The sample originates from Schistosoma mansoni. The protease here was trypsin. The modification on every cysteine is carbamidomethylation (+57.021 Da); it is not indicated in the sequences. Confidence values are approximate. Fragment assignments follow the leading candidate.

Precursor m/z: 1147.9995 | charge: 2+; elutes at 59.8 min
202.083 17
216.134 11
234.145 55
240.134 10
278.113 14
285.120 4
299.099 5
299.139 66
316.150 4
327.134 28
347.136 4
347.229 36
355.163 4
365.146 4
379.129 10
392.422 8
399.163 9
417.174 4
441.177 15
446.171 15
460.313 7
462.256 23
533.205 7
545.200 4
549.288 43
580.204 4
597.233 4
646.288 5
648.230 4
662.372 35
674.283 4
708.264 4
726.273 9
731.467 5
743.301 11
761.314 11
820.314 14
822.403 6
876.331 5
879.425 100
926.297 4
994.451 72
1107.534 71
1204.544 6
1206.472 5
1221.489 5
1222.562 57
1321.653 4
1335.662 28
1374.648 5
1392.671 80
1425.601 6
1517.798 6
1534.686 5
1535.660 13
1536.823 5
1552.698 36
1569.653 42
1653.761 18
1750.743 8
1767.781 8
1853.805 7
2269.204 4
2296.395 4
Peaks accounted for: {"234.145": "y2 +SK", "347.229": "y3 +L", "462.256": "y4 +D", "549.288": "y5 +S", "662.372": "y6 +L", "822.403": "y7 +C", "879.425": "y8 +G", "994.451": "y9 +D", "1107.534": "y10 +I", "1222.562": "y11 +D", "1392.671": "y13 +GL", "1552.698": "y14 +C", "1767.781": "y16 +NT", "327.134": "b2 +YY", "441.177": "b3 +N", "743.301": "b6 +SNT", "216.134": "y2-H2O", "1204.544": "y11-H2O", "1374.648": "y13-H2O", "1534.686": "y14-H2O", "1535.660": "y14-NH3", "726.273": "b6-NH3", "299.139": "a2", "202.083": "internal NS", "278.113": "internal YN", "316.150": "internal LSD", "347.136": "internal YNS-H2O", "365.146": "internal YNS", "417.174": "internal NSNT", "446.171": "internal CGLD"}
Best candidate: YYNSNTCGLDIDGCLSDLSK
Estimated probability: 0.99
PTMs: only the fixed ones; Monoisotopic mass: 2293.9831 Da; Mass error: +0.6 ppm; Explained intensity: 76%; Precursor neutral mass: 2293.984 Da; Order not fixed by the main ion series: N5-T6, G8-L9, S19-K20
Probable second peptide in the scan: KEAESCDCLQGFQLTHSLGGGTGSGMGTLLISK (3+, m/z 1147.21): y4 460.313, y7 731.467, b7 820.314, b10 1221.489